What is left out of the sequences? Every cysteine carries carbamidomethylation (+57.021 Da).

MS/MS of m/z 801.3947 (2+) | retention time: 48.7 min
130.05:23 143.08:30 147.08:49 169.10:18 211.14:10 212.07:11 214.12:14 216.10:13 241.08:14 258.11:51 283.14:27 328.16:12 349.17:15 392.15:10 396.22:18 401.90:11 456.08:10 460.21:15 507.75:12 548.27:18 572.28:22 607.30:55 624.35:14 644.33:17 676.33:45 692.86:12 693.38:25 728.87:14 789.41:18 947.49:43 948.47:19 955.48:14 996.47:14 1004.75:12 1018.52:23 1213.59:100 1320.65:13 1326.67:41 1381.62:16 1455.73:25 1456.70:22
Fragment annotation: y1 at 147.08 | b2 at 169.10 | b6 at 624.35 | b11 at 1213.59 | b11²⁺ at 607.30 | b12 at 1326.67 | b13 at 1455.73 | y1-NH3 at 130.05 | y2-H2O at 258.11 | int(PI) at 211.14
Best hit: APIGERPSFEEIEQ
How sure: highly likely
Mods: none
Molecular formula: C70H108N18O25
Precursor error: +1.0 ppm
Backbone bonds with an ion: 5 of 13
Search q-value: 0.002
Source protein: alanine--glyoxylate transaminase (AO090012000926, Q2UBN8)
Protein positions: 182-195
Species: Aspergillus oryzae
Order taken from the database: A1-P2, I3-R6, P7-E11

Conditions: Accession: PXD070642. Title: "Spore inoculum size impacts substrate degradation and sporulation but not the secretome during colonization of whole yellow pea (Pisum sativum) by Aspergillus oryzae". Species in the dataset: Lathyrus oleraceus and Aspergillus oryzae RIB40. Conditions of this sample: material: aqueous extract of colonized pea; time: 7 days; medium: whole yellow pea (solid-state fermentation). Proteins were subjected to digestion with trypsin. Note that the instrument was Orbitrap Exploris 480.